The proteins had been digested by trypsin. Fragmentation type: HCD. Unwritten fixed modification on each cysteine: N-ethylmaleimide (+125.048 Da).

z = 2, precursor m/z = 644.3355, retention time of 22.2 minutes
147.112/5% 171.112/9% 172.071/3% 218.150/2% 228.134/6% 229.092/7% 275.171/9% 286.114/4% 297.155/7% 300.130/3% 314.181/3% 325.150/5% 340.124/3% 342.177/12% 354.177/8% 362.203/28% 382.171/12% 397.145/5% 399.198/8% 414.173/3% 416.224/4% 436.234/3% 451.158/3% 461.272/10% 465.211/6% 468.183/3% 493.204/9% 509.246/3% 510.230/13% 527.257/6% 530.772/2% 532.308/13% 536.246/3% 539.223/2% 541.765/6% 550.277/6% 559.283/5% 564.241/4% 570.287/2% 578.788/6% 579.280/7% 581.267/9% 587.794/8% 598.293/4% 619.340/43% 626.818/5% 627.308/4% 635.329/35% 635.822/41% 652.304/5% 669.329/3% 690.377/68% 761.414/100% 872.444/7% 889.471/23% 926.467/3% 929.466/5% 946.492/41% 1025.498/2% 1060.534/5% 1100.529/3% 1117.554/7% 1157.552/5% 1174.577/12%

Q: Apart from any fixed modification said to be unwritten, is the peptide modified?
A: No modifications to list.

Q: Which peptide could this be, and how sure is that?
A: LGGNGQAASAVSGAK 99%

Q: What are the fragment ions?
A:
y1 147.112
b2 171.112
internal GN 172.071
y2 218.150
b3 228.134
internal GGN 229.092
y3 275.171
internal GGNG 286.114
internal NGQ 300.130
a4 314.181
b4-NH3 325.150
b4 342.177
y4 362.203
b5-NH3 382.171
b5 399.198
y10-H2O^2+ 436.234
y5 461.272
b6-H2O 509.246
b6-NH3 510.230
b6 527.257
y12^2+ 530.772
y6 532.308
y13-H2O^2+ 550.277
y13^2+ 559.283
y14-H2O^2+ 578.788
y14-NH3^2+ 579.280
b7-NH3 581.267
y14^2+ 587.794
b7 598.293
y7 619.340
prec-H2O^2+ 635.329
prec-NH3^2+ 635.822
b8-NH3 652.304
b8 669.329
y8 690.377
y9 761.414
y10-NH3 872.444
y10 889.471
b11 926.467
y11-NH3 929.466
y11 946.492
y12 1060.534
y13-NH3 1100.529
y13 1117.554
y14-NH3 1157.552
y14 1174.577